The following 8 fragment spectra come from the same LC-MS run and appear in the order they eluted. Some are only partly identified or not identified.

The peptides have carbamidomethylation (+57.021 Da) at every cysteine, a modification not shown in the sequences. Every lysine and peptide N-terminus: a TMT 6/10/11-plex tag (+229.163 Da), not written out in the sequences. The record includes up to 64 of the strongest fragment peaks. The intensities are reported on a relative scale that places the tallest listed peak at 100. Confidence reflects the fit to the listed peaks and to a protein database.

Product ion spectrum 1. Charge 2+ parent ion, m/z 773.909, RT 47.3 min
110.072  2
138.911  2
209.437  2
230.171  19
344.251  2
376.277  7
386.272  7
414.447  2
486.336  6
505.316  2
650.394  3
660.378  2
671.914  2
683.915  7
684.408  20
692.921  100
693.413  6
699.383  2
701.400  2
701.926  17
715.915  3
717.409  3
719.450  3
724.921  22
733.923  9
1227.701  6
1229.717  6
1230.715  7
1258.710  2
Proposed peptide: RQM[+15.9949]S[+79.9663]LTEK - 98%
Intensity explained: 24% | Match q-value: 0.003
Fragment ions:
110.072  2 unassigned
138.911  2 unassigned
209.437  2 unassigned
230.171  19 cleaved tag
344.251  2 unassigned
376.277  7 y1
386.272  7 b1
414.447  2 unassigned
486.336  6 a2
505.316  2 y2
650.394  3 unassigned
660.378  2 unassigned
671.914  2 unassigned
683.915  7 unassigned
684.408  20 unassigned
692.921  100 unassigned
693.413  6 unassigned
699.383  2 unassigned
701.400  2 unassigned
701.926  17 unassigned
715.915  3 unassigned
717.409  3 unassigned
719.450  3 y4
724.921  22 precursor-H3PO4++
733.923  9 unassigned
1227.701  6 unassigned
1229.717  6 unassigned
1230.715  7 unassigned
1258.710  2 unassigned

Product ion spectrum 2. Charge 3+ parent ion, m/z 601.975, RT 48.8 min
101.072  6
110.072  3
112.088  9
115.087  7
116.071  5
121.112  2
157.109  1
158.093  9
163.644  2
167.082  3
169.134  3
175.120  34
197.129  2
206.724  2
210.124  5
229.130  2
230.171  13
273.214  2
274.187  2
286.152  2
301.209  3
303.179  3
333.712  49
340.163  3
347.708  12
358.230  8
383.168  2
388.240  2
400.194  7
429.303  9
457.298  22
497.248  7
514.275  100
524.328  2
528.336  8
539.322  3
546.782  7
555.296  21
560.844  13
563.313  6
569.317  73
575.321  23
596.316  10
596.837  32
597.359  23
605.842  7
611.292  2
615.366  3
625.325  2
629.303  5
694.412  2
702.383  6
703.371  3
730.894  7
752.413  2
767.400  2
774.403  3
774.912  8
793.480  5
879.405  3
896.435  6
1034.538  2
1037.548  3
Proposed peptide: AGVAS[+79.9663]PVQRDPNGAR - 99%
Intensity explained: 73% | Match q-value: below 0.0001
Fragment ions:
101.072  6 immonium Q
110.072  3 unassigned
112.088  9 immonium R-NH3
115.087  7 unassigned
116.071  5 unassigned
121.112  2 unassigned
157.109  1 y1-H2O
158.093  9 y1-NH3
163.644  2 unassigned
167.082  3 unassigned
169.134  3 int(PV-CO)
175.120  34 y1
197.129  2 int(PV)
206.724  2 unassigned
210.124  5 unassigned
229.130  2 y2-NH3
230.171  13 cleaved tag
273.214  2 a1
274.187  2 unassigned
286.152  2 y3-NH3
301.209  3 b1
303.179  3 y3
333.712  49 unassigned
340.163  3 int(PNGA)
347.708  12 unassigned
358.230  8 b2
383.168  2 unassigned
388.240  2 unassigned
400.194  7 y4-NH3
429.303  9 a3
457.298  22 b3
497.248  7 y5-NH3
514.275  100 y5
524.328  2 unassigned
528.336  8 b4
539.322  3 b9-H3PO4++
546.782  7 y10-NH3++
555.296  21 y10++
560.844  13 unassigned
563.313  6 unassigned
569.317  73 precursor-H3PO4+++
575.321  23 unassigned
596.316  10 int(PVQRD)
596.837  32 b10-H3PO4++
597.359  23 b5-H3PO4
605.842  7 unassigned
611.292  2 y6-H2O
615.366  3 unassigned
625.325  2 y12-H3PO4++
629.303  5 y6
694.412  2 b6-H3PO4
702.383  6 b12-H3PO4++
703.371  3 y14-H3PO4++
730.894  7 b13-H3PO4++
752.413  2 unassigned
767.400  2 y7-H2O
774.403  3 unassigned
774.912  8 unassigned
793.480  5 b7-H3PO4
879.405  3 unassigned
896.435  6 y8-NH3
1034.538  2 unassigned
1037.548  3 unassigned

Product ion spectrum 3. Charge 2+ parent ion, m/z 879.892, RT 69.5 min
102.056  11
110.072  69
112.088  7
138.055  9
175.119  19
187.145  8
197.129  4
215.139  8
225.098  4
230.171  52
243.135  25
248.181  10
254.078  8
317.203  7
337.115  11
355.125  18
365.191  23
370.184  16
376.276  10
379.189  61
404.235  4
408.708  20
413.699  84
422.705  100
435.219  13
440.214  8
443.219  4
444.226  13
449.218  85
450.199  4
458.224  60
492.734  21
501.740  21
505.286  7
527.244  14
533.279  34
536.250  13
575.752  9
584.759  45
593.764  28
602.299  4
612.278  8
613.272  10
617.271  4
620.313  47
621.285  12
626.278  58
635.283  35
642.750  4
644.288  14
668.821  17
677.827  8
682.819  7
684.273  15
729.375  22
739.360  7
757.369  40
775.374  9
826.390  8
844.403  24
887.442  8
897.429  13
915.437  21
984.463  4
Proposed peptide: SSESHSASS[+79.9663]DTIEL - 75% or SSESHSAS[+79.9663]SDTIEL - 20%
Localization is not certain.
Fragment ions for the first candidate:
102.056  11 immonium E
110.072  69 immonium H
112.088  7 unassigned
138.055  9 unassigned
175.119  19 unassigned
187.145  8 int(TI-CO)
197.129  4 int(TI-H2O)
215.139  8 int(TI)
225.098  4 int(SH)
230.171  52 cleaved tag
243.135  25 y2-H2O
248.181  10 unassigned
254.078  8 unassigned
317.203  7 b1
337.115  11 unassigned
355.125  18 unassigned
365.191  23 unassigned
370.184  16 unassigned
376.276  10 unassigned
379.189  61 unassigned
404.235  4 b2
408.708  20 unassigned
413.699  84 unassigned
422.705  100 unassigned
435.219  13 unassigned
440.214  8 unassigned
443.219  4 unassigned
444.226  13 unassigned
449.218  85 b7-H2O++
450.199  4 unassigned
458.224  60 b7++
492.734  21 b8-H2O++
501.740  21 b8++
505.286  7 a3
527.244  14 unassigned
533.279  34 b3
536.250  13 b9-H3PO4++
575.752  9 unassigned
584.759  45 unassigned
593.764  28 b10-H3PO4++
602.299  4 b4-H2O
612.278  8 unassigned
613.272  10 unassigned
617.271  4 unassigned
620.313  47 b4
621.285  12 unassigned
626.278  58 unassigned
635.283  35 unassigned
642.750  4 b10++
644.288  14 b11-H3PO4++
668.821  17 unassigned
677.827  8 unassigned
682.819  7 unassigned
684.273  15 b11-H2O++
729.375  22 a5
739.360  7 b5-H2O
757.369  40 b5
775.374  9 unassigned
826.390  8 b6-H2O
844.403  24 b6
887.442  8 a7
897.429  13 b7-H2O
915.437  21 b7
984.463  4 b8-H2O

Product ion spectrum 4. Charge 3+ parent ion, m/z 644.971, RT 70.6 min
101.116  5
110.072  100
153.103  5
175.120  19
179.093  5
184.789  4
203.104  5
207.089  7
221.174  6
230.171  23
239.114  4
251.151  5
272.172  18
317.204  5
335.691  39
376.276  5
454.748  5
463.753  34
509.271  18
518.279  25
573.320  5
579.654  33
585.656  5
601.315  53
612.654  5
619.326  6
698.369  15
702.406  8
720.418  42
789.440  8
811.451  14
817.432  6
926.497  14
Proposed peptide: SSGGT[+79.9663]PLHS[+79.9663]PLHTPR - 98%
Intensity explained: 70% | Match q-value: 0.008
Fragment ions:
101.116  5 unassigned
110.072  100 immonium H
153.103  5 unassigned
175.120  19 y1
179.093  5 unassigned
184.789  4 unassigned
203.104  5 unassigned
207.089  7 unassigned
221.174  6 unassigned
230.171  23 cleaved tag
239.114  4 int(HT)
251.151  5 int(LH)
272.172  18 y2
317.204  5 b1
335.691  39 unassigned
376.276  5 unassigned
454.748  5 unassigned
463.753  34 y8-H3PO4++
509.271  18 unassigned
518.279  25 b4
573.320  5 unassigned
579.654  33 unassigned
585.656  5 unassigned
601.315  53 b5-H3PO4
612.654  5 unassigned
619.326  6 unassigned
698.369  15 b6-H3PO4
702.406  8 y6-H2O
720.418  42 y6
789.440  8 y7-H3PO4
811.451  14 b7-H3PO4
817.432  6 unassigned
926.497  14 y8-H3PO4

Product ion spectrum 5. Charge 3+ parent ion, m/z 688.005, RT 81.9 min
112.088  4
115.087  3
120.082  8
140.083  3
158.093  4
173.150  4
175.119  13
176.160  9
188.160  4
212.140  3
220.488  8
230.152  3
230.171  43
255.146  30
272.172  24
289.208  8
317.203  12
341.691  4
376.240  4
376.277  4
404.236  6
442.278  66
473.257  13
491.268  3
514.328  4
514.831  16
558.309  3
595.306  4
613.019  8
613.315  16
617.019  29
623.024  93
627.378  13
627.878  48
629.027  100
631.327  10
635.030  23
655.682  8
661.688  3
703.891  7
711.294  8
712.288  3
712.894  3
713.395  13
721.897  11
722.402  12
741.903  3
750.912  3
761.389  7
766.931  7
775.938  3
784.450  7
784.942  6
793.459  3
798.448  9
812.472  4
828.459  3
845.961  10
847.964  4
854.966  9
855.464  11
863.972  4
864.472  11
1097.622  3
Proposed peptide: SSS[+79.9663]AS[+79.9663]PELKDGLPR - 95%
Intensity explained: 31% | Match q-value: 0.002
Fragment ions:
112.088  4 immonium R-NH3
115.087  3 unassigned
120.082  8 unassigned
140.083  3 unassigned
158.093  4 y1-NH3
173.150  4 unassigned
175.119  13 y1
176.160  9 unassigned
188.160  4 unassigned
212.140  3 unassigned
220.488  8 unassigned
230.152  3 unassigned
230.171  43 cleaved tag
255.146  30 y2-NH3
272.172  24 y2
289.208  8 a1
317.203  12 b1
341.691  4 unassigned
376.240  4 a2
376.277  4 unassigned
404.236  6 b2
442.278  66 y4
473.257  13 b3-H3PO4
491.268  3 unassigned
514.328  4 y7++
514.831  16 unassigned
558.309  3 unassigned
595.306  4 unassigned
613.019  8 unassigned
613.315  16 unassigned
617.019  29 unassigned
623.024  93 unassigned
627.378  13 y9++
627.878  48 unassigned
629.027  100 unassigned
631.327  10 unassigned
635.030  23 unassigned
655.682  8 unassigned
661.688  3 unassigned
703.891  7 unassigned
711.294  8 b5-H3PO4
712.288  3 unassigned
712.894  3 unassigned
713.395  13 unassigned
721.897  11 unassigned
722.402  12 unassigned
741.903  3 unassigned
750.912  3 unassigned
761.389  7 unassigned
766.931  7 unassigned
775.938  3 unassigned
784.450  7 unassigned
784.942  6 unassigned
793.459  3 unassigned
798.448  9 unassigned
812.472  4 int(PELKD)
828.459  3 unassigned
845.961  10 unassigned
847.964  4 unassigned
854.966  9 unassigned
855.464  11 unassigned
863.972  4 unassigned
864.472  11 unassigned
1097.622  3 unassigned

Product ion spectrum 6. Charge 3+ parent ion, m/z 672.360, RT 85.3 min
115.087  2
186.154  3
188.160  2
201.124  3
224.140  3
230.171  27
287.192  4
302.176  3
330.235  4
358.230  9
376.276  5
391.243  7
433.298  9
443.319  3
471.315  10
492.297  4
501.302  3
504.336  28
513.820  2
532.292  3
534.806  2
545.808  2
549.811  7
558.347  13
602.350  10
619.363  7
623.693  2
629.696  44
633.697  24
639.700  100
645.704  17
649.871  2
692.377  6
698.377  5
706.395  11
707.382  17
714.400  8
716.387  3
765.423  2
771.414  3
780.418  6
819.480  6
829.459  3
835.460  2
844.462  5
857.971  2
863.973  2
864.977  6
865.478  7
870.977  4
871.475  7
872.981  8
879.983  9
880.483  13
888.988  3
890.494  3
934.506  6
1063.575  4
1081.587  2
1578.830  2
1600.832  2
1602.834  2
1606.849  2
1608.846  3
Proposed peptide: GALSSS[+79.9663]LRDLSDAGK - 65% or GALSS[+79.9663]SLRDLSDAGK - 30%
Localization is not certain.
Fragment ions for the first candidate:
115.087  2 unassigned
186.154  3 unassigned
188.160  2 unassigned
201.124  3 int(LS)
224.140  3 unassigned
230.171  27 cleaved tag
287.192  4 b1
302.176  3 unassigned
330.235  4 a2
358.230  9 b2
376.276  5 y1
391.243  7 unassigned
433.298  9 y2
443.319  3 a3
471.315  10 b3
492.297  4 b8-H3PO4++
501.302  3 unassigned
504.336  28 y3
513.820  2 unassigned
532.292  3 unassigned
534.806  2 unassigned
545.808  2 y8++
549.811  7 b9-H3PO4++
558.347  13 b4
602.350  10 y9++
619.363  7 y4
623.693  2 unassigned
629.696  44 unassigned
633.697  24 unassigned
639.700  100 precursor-H3PO4+++
645.704  17 unassigned
649.871  2 b11-H3PO4++
692.377  6 unassigned
698.377  5 unassigned
706.395  11 y5
707.382  17 b12-H3PO4++
714.400  8 b6-H3PO4
716.387  3 unassigned
765.423  2 unassigned
771.414  3 b14-H3PO4++
780.418  6 unassigned
819.480  6 y6
829.459  3 unassigned
835.460  2 unassigned
844.462  5 unassigned
857.971  2 unassigned
863.973  2 unassigned
864.977  6 unassigned
865.478  7 unassigned
870.977  4 unassigned
871.475  7 unassigned
872.981  8 unassigned
879.983  9 unassigned
880.483  13 unassigned
888.988  3 unassigned
890.494  3 unassigned
934.506  6 y7
1063.575  4 unassigned
1081.587  2 unassigned
1578.830  2 unassigned
1600.832  2 unassigned
1602.834  2 unassigned
1606.849  2 unassigned
1608.846  3 unassigned

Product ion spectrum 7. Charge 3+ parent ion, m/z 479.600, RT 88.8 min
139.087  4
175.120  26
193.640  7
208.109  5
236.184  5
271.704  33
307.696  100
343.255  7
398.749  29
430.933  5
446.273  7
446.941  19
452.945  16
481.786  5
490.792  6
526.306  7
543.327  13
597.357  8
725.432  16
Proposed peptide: RIDIS[+79.9663]PSALR - 99%
Intensity explained: 73% | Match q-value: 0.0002
Fragment ions:
139.087  4 unassigned
175.120  26 y1
193.640  7 b1++
208.109  5 unassigned
236.184  5 unassigned
271.704  33 unassigned
307.696  100 b3++
343.255  7 unassigned
398.749  29 b5-H3PO4++
430.933  5 unassigned
446.273  7 y4
446.941  19 precursor-H3PO4+++
452.945  16 unassigned
481.786  5 unassigned
490.792  6 b7-H3PO4++
526.306  7 unassigned
543.327  13 y5
597.357  8 b3-NH3
725.432  16 y7-H3PO4

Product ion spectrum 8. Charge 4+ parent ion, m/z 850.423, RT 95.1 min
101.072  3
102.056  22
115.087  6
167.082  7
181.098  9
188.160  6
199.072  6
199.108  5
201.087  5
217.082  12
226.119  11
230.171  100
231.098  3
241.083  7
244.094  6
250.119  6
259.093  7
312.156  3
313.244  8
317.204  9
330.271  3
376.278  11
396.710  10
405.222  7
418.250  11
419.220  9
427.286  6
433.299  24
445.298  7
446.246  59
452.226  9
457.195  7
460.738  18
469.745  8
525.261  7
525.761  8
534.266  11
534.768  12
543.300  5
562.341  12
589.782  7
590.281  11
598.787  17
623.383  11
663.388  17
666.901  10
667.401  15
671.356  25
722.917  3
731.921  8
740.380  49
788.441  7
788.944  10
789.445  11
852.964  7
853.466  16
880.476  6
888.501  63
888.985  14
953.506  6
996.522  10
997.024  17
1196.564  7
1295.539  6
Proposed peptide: SEPQS[+79.9663]PTEELSEAENESKPQTEGK - 98%
Intensity explained: 72% | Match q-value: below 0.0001
Fragment ions:
101.072  3 immonium Q
102.056  22 immonium E
115.087  6 unassigned
167.082  7 unassigned
181.098  9 int(PT-H2O)
188.160  6 unassigned
199.072  6 int(SE-H2O)
199.108  5 int(PT)
201.087  5 int(EA)
217.082  12 int(SE)
226.119  11 int(PQ)
230.171  100 cleaved tag
231.098  3 int(TE)
241.083  7 int(EE-H2O)
244.094  6 int(EN)
250.119  6 unassigned
259.093  7 int(EE)
312.156  3 unassigned
313.244  8 unassigned
317.204  9 b1
330.271  3 unassigned
376.278  11 y1
396.710  10 unassigned
405.222  7 unassigned
418.250  11 a2
419.220  9 unassigned
427.286  6 int(SK-H2O)
433.299  24 y2
445.298  7 int(SK)
446.246  59 b2
452.226  9 unassigned
457.195  7 int(PTEE)
460.738  18 unassigned
469.745  8 unassigned
525.261  7 unassigned
525.761  8 unassigned
534.266  11 unassigned
534.768  12 unassigned
543.300  5 b3
562.341  12 y3
589.782  7 unassigned
590.281  11 unassigned
598.787  17 unassigned
623.383  11 y7++
663.388  17 y4
666.901  10 y8++
667.401  15 y8++ iso1
671.356  25 b4
722.917  3 unassigned
731.921  8 unassigned
740.380  49 b5-H3PO4
788.441  7 y10++
788.944  10 y10++ iso1
789.445  11 y10++ iso2
852.964  7 y11++
853.466  16 unassigned
880.476  6 unassigned
888.501  63 y6
888.985  14 unassigned
953.506  6 unassigned
996.522  10 y14++
997.024  17 y14++ iso1
1196.564  7 b9-H3PO4
1295.539  6 unassigned

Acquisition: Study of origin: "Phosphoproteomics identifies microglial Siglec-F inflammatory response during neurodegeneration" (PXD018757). Sample: Mus musculus. Urea lysis, trypsin digestion, TMT 6/10-plex labelling, pTyr IP plus IMAC, pSer/pThr motif IP, high-pH fractionation, Fe-NTA; nanoLC-MS/MS on Q Exactive Plus/HF-X Orbitrap, HCD. The proteins had been digested by trypsin. Acquired with HCD fragmentation.